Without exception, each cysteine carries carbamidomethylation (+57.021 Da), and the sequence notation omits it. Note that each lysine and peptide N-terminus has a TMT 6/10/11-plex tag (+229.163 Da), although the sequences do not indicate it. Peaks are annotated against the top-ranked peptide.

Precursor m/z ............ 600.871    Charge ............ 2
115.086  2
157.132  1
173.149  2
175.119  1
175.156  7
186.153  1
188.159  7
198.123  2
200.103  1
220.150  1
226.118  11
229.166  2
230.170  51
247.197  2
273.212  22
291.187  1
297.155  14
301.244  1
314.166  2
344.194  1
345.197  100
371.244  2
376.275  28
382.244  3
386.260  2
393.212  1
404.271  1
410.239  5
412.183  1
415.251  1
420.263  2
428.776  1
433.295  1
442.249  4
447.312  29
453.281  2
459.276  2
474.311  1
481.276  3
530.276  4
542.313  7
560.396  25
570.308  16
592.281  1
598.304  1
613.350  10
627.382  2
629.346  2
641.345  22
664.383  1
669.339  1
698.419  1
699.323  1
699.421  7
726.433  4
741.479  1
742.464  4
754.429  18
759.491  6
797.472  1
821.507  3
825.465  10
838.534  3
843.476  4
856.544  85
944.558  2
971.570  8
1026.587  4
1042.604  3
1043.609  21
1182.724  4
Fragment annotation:
m/z 376.275: y1 +K
m/z 447.312: y2 +A
m/z 560.396: y3 +L
m/z 759.491: y5 +QA
m/z 856.544: y6 +P
m/z 428.776: y6++
m/z 345.197: b1 +D
m/z 442.249: b2 +P
m/z 570.308: b3 +Q
m/z 641.345: b4 +A
m/z 754.429: b5 +L
m/z 825.465: b6 +A
m/z 742.464: y5-NH3
m/z 420.263: y6-NH3++
m/z 542.313: a3
m/z 613.350: a4
m/z 726.433: a5
m/z 797.472: a6
m/z 198.123: PQ-CO internal
m/z 200.103: QA internal
m/z 226.118: PQ internal
m/z 297.155: PQA internal
m/z 410.239: PQAL internal
m/z 481.276: PQALA internal
m/z 230.170: intact tag
Peptide: DPQALAK - almost certain, 99%
Chemical formula: C48[13C]8H95N11[15N]2O15
Theoretical neutral mass: 1199.7280 Da
Intensity explained: 76%
Order not fixed by the main ion series: none

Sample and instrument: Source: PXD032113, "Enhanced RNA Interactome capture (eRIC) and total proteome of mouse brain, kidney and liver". The sample was prepared from Mus musculus. Sample conditions: strain: C57BL/6J; genotype: wild type. enzyme=trypsin. Data acquired on Orbitrap Fusion Lumos.